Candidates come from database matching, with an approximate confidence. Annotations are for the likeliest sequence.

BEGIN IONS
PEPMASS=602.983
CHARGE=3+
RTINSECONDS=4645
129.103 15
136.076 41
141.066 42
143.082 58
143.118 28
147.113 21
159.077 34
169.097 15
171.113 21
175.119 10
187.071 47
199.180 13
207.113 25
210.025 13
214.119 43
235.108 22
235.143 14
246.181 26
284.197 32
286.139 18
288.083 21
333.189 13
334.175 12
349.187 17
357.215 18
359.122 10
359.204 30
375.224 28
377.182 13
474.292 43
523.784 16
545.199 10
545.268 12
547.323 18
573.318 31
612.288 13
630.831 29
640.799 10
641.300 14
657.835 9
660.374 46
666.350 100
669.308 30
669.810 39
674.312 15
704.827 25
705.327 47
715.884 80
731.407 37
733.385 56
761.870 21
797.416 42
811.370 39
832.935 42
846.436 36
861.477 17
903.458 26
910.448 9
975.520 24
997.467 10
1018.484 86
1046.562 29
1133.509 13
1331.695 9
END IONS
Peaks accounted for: [(175.12, "y1 +R"), (333.19, "y3 +AS"), (547.32, "y5 +TI"), (733.39, "y7 +GE"), (861.48, "y8 +K"), (975.52, "y9 +N"), (1046.56, "y10 +A"), (523.78, "y10^2"), (573.32, "y11^2 +V"), (630.83, "y12^2 +D"), (1331.70, "y13 +A"), (666.35, "y13^2"), (715.88, "y14^2 +V"), (797.42, "y15^2 +Y"), (832.94, "y16^2 +A"), (143.08, "b2 +AA"), (214.12, "b3 +A"), (377.18, "b4 +Y"), (657.84, "y13-17^2"), (349.19, "a4"), (286.14, "int VAD"), (334.18, "int AYV"), (136.08, "imm. Y")]
Match: AAAYVADVANKGETIASR (near certain, 99%)
Molecular formula: C77H127N23O27
Explained intensity: 41%
Bond coverage: 13 of 17
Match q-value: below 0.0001
Protein match: Transketolase (tktA, Q9I5Y8)
Protein positions: 340-357
Likely interfering peptide: GIILAGGPESVHEADSPR [z=3] - b2 171.11, b3 284.20, y3 359.20, y5 545.27, y6 674.31, y7 811.37, y9 997.47

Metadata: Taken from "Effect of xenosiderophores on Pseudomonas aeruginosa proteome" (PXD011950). The material is from Pseudomonas aeruginosa PAO1. Sample conditions: strain: PAO1; material: cell lysate; medium: iron-starvation medium. The digest was prepared with trypsin. Instrument = Q Exactive.